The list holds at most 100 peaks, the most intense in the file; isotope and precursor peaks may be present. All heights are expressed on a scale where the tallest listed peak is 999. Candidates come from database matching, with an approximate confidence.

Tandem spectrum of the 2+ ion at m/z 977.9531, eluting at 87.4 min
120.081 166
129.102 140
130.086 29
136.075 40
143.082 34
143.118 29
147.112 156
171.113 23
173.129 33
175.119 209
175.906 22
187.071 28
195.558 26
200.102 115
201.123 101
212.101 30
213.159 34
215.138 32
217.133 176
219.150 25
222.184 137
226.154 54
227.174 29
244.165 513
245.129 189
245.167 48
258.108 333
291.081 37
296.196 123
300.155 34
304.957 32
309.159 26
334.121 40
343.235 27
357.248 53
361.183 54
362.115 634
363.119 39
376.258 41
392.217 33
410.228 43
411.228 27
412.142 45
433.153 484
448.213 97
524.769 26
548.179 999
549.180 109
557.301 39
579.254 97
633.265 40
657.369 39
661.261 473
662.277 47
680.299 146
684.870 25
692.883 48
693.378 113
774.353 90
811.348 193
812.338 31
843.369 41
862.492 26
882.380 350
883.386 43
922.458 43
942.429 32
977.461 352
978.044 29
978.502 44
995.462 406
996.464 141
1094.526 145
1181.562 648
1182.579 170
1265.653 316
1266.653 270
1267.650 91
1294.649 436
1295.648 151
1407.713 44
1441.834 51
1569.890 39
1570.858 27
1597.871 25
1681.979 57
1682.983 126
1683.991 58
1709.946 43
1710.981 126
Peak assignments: y1 (175.119); y3 (361.183); y4 (448.213); y5 (579.254); y6 (680.299); y7 (811.348); y8 (882.380); y9 (995.462); y10 (1094.526); y11 (1181.562); y12 (1294.649); y13 (1407.713); b2 (291.081); b3 (362.115); b4 (433.153); b5 (548.179); b6 (661.261); b7 (774.353); b8-H2O (843.369); b9-H2O (942.429); a3 (334.121); a6 (633.265); AA internal (143.082); IS-CO internal (173.129); AD internal (187.071); IS internal (201.123); VL internal (213.159); II internal (227.174); AAD internal (258.108); ADI internal (300.155); imm(F) (120.081); b3 isotope (363.119); b5 isotope (549.180); y8 isotope (883.386); y9 isotope (996.464); y12 isotope (1295.648)
Possible sequences:
1. C[Pyro-carbamidomethyl]FAADIISVLAMTMSGER [75%]

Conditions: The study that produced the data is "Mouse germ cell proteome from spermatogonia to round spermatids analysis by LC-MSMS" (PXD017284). Taxonomy: Mus musculus. The sample: material: male germ cells; fraction: fraction 5. Digestion: trypsin. Instrument: Q Exactive HF (fragmentation by HCD).